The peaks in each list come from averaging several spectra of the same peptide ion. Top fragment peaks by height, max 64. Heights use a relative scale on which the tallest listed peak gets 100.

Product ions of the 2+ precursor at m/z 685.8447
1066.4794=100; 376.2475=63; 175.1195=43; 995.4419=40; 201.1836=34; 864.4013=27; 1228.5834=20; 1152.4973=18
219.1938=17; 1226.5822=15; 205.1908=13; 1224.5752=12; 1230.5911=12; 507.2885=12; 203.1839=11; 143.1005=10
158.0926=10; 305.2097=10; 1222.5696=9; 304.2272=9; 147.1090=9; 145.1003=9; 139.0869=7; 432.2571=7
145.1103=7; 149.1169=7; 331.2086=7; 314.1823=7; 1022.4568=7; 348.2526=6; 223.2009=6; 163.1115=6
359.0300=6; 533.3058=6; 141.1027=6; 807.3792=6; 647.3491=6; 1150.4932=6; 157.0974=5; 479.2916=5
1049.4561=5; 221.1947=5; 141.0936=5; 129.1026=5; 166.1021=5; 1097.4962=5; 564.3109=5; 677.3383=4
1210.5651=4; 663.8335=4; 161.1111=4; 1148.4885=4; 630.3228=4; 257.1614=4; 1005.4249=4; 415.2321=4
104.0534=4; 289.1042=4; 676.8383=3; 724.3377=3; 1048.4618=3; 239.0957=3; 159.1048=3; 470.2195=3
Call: (itraq8)-AMGC(cam)NTTGVR (99%)
PTMs: an iTRAQ 8-plex tag on the N-terminus and carbamidomethylation on C4 | Chemical formula: C47[13C]7H95N18[15N]O18S2 | Calculated mass: 1369.6749 Da | From protein: DNA gyrase subunit A (gyrA, P0AES4) | Residues: 713-722 | Species: Escherichia coli
Fragment annotation: 175.1195: y1; 331.2086: y3; 432.2571: y4; 533.3058: y5; 647.3491: y6; 807.3792: y7; 864.4013: y8; 995.4419: y9; 376.2475: b1; 507.2885: b2; 564.3109: b3; 724.3377: b4; 1097.4962: b8; 158.0926: y1-NH3; 257.1614: y2-NH3; 314.1823: y3-NH3; 415.2321: y4-NH3; 630.3228: y6-NH3; 348.2526: a1; 479.2916: a2; 676.8383: precursor-H2O(2+); 677.3383: precursor-NH3(2+); 129.1026: GV-CO internal; 157.0974: GV internal; 104.0534: M immonium; 305.2097: tag ion

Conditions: Sample: Escherichia coli. The spectra were recorded with HCD fragmentation.